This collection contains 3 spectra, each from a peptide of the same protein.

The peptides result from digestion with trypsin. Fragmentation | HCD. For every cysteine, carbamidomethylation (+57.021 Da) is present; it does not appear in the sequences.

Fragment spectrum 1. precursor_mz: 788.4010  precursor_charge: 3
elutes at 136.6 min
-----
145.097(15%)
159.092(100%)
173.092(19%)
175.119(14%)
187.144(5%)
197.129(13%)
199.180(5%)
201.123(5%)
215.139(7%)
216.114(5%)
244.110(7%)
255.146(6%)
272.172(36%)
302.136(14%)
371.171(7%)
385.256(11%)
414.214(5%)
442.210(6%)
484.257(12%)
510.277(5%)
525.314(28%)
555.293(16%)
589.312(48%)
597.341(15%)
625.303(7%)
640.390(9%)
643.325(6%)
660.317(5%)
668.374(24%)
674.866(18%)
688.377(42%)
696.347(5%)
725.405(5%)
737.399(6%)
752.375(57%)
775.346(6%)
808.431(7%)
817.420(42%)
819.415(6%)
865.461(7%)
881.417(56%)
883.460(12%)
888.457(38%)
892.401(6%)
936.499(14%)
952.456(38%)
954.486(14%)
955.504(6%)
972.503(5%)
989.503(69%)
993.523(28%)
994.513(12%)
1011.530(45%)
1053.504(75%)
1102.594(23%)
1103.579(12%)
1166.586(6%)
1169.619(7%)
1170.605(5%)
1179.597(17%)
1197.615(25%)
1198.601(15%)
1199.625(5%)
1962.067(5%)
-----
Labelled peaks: y1 175.119 | y2 272.172 | y3 385.256 | y5 589.312 | y6 752.375 | y7 881.417 | y8 952.456 | y9 1053.504 | y10 1166.586 | b4 442.210 | b5 555.293 | b6 668.374 | b7 725.405 | b9 883.460 | b11 1011.530 | b12 1197.615 | y2-NH3 255.146 | y5-CH4SO 525.314 | y6-CH4SO 688.377 | y7-CH4SO 817.420 | y8-CH4SO 888.457 | y9-CH4SO 989.503 | y10-CH4SO 1102.594 | y12-H2O(2+) 696.347 | b8-H2O 808.431 | b9-H2O 865.461 | b10-H2O 936.499 | b11-H2O 993.523 | b12-H2O 1179.597 | a4 414.214 | TA-CO internal 145.097 | TA internal 173.092 | IT-CO internal 187.144 | IT-H2O internal 197.129 | IT internal 215.139 | GW-CO internal 216.114 | GW internal 244.110 | TAE internal 302.136 | PSW internal 371.171 | PSWL internal 484.257 | PSWLL internal 597.341 | imm(W) 159.092
Putative peptide: APSWLLGTGAGWITAEYGM(+15.99)LPR 0.99

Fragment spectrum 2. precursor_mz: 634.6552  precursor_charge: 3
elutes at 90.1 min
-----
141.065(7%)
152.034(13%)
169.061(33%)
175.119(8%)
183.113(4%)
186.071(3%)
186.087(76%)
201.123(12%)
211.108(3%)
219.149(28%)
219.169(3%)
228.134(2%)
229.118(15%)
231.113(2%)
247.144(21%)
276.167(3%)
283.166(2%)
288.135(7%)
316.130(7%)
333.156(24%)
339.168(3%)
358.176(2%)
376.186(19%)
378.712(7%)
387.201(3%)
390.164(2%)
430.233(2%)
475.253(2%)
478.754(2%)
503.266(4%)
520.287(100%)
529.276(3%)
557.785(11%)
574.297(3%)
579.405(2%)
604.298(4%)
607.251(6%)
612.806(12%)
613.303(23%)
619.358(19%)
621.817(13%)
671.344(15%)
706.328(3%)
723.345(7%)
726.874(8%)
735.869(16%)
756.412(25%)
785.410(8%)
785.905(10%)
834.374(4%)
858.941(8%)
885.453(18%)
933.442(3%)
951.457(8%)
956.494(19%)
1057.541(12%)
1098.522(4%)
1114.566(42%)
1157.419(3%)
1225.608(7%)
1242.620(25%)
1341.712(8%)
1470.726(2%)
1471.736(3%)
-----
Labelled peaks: y1 175.119 | y2 276.167 | y4 520.287 | y5 619.358 | y6 756.412 | y6(2+) 378.712 | y7 885.453 | y8 956.494 | y8(2+) 478.754 | y9 1057.541 | y9(2+) 529.276 | y10 1114.566 | y10(2+) 557.785 | y11 1242.620 | y11(2+) 621.817 | y12(2+) 671.344 | y13 1470.726 | y13(2+) 735.869 | y14(2+) 785.410 | y15(2+) 858.941 | b2 186.087 | b3 333.156 | y4-NH3 503.266 | y11-NH3 1225.608 | y11-H2O(2+) 612.806 | y11-NH3(2+) 613.303 | y13-H2O(2+) 726.874 | b2-NH3 169.061 | b3-NH3 316.130 | VE-CO internal 201.123 | VE-H2O internal 211.108 | FV-CO internal 219.149 | VQ internal 228.134 | VE internal 229.118 | FV internal 247.144 | FVE-H2O internal 358.176 | FVE internal 376.186 | FVEV internal 475.253 | y14(2+) M+1 785.905 | y13 M+1 1471.736
Putative peptide: GQFVEVQGTAEHVPFTR 0.99

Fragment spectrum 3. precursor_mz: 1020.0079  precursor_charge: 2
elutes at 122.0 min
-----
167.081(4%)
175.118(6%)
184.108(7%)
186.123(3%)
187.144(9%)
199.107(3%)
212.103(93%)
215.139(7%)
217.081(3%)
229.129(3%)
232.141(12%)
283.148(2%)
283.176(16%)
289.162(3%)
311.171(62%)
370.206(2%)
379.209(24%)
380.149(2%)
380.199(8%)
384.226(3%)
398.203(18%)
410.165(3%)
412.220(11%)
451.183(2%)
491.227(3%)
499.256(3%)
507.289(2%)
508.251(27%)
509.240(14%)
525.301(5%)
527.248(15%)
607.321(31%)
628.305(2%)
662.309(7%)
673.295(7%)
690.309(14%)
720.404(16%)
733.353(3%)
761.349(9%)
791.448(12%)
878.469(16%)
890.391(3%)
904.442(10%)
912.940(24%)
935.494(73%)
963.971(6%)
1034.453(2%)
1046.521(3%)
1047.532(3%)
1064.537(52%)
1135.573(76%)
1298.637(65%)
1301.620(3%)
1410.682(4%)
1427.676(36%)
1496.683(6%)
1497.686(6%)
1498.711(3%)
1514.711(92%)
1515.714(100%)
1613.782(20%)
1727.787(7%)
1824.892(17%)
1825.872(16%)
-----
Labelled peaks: y1 175.118 | y2 232.141 | y3 379.209 | y4 508.251 | y5 607.321 | y6 720.404 | y7 791.448 | y8 878.469 | y9 935.494 | y10 1064.537 | y11 1135.573 | y12 1298.637 | y13 1427.676 | y14 1514.711 | y15 1613.782 | y17 1824.892 | y17(2+) 912.940 | b2 215.139 | b5 525.301 | b8 904.442 | y4-NH3 491.227 | y10-H2O 1046.521 | y14-NH3 1497.686 | b5-H2O 507.289 | a2 187.144 | PN-CO internal 184.108 | TP internal 199.107 | PN internal 212.103 | SE internal 217.081 | PNV internal 311.171 | PNVS internal 398.203 | TPNV internal 412.220 | SEYA internal 451.183 | PNVSE internal 527.248 | PNVSEY internal 690.309 | y10-H2O M+1 1047.532 | y14 M+1 1515.714
Putative peptide: ITPNVSEYAEGSAIVEFGR 0.99

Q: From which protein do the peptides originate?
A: Ribonuclease PH (rph, Q6MJR9, Bdellovibrio bacteriovorus).

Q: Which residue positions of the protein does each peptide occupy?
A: ITPNVSEYAEGSAIVEFGR (16-34), APSWLLGTGAGWITAEYGMLPR (47-68), GQFVEVQGTAEHVPFTR (193-209).

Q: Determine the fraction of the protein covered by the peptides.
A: 24% of the sequence (58 out of 243 residues).